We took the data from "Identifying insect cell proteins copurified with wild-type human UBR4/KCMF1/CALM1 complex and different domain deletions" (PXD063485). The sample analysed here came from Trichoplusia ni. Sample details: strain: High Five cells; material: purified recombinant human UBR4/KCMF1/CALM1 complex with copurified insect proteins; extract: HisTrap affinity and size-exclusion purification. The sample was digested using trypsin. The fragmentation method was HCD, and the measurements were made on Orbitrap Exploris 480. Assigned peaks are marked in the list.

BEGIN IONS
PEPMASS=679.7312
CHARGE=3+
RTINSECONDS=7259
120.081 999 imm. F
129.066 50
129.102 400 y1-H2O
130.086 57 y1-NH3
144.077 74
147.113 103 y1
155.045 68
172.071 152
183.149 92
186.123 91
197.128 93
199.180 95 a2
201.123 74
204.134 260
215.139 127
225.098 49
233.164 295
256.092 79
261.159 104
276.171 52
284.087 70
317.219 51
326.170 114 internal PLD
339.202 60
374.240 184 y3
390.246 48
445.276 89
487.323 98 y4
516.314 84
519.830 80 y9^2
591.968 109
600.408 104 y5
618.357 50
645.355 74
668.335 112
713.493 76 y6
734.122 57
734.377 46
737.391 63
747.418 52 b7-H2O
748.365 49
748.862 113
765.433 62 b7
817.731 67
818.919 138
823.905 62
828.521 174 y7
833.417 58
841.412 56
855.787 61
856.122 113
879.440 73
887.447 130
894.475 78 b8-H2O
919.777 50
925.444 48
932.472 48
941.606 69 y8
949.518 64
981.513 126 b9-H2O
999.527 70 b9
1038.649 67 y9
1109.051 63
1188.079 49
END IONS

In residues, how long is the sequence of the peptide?
The peptide has 18 residues.

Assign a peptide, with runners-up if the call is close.
* LIVHQSSFSPLDLIINLK (confidence 99%)